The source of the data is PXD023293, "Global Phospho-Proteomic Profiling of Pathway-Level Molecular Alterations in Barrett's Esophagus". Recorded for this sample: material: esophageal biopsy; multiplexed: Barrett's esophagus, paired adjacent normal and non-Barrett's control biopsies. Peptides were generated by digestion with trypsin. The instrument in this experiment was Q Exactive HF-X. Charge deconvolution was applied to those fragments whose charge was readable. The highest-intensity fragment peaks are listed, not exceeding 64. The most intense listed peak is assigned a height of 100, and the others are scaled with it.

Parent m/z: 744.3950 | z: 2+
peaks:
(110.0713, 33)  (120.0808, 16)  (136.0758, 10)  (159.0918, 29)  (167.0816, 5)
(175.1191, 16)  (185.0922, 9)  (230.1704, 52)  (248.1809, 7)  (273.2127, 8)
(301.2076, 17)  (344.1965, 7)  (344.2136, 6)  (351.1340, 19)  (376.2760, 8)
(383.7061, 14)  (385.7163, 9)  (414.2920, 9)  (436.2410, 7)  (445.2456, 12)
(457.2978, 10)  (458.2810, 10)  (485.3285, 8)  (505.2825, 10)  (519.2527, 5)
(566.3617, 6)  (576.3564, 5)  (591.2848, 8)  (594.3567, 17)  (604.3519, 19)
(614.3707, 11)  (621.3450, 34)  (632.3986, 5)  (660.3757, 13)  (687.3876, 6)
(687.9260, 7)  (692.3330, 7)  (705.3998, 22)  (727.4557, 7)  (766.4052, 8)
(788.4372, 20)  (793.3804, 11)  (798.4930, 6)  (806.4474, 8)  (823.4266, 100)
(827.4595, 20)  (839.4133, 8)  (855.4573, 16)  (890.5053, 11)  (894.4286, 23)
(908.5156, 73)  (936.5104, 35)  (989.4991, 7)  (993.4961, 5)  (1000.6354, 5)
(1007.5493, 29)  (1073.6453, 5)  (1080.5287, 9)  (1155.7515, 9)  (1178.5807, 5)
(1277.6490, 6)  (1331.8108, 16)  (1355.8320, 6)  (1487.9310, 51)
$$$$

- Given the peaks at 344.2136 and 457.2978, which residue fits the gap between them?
  They sit 113.0842 apart, and that matches leucine or isoleucine (L/I) (residue mass 113.0841).

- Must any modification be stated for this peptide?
  Yes. Mods: a TMT 6/10/11-plex tag on the N-terminus.

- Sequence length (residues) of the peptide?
  The peptide has 11 residues.

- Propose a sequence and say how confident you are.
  {"(tmt)-NLHGDGIALWY": "85%", "(tmt)-NLHGDGLAIWY": "10%"}
I/L variants: identical fragment masses.

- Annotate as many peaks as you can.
  110.0713 = H immonium, 136.0758 = Y immonium, 159.0918 = W immonium, 230.1704 = tag ion, 344.2136 = b1, 383.7061 = b5++, 457.2978 = b2, 566.3617 = a3, 594.3567 = b3, 766.4052 = b5, 823.4266 = b6, 894.4286 = y8, 908.5156 = a7, 936.5104 = b7, 1007.5493 = b8

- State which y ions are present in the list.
  y8.

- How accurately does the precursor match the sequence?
  Calculation gives m/z 744.3959, hence an error of -1.1 ppm.

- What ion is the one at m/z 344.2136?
  It is b1 at m/z 344.2136: the first residue (N), charge 1+.

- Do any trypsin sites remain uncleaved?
  No.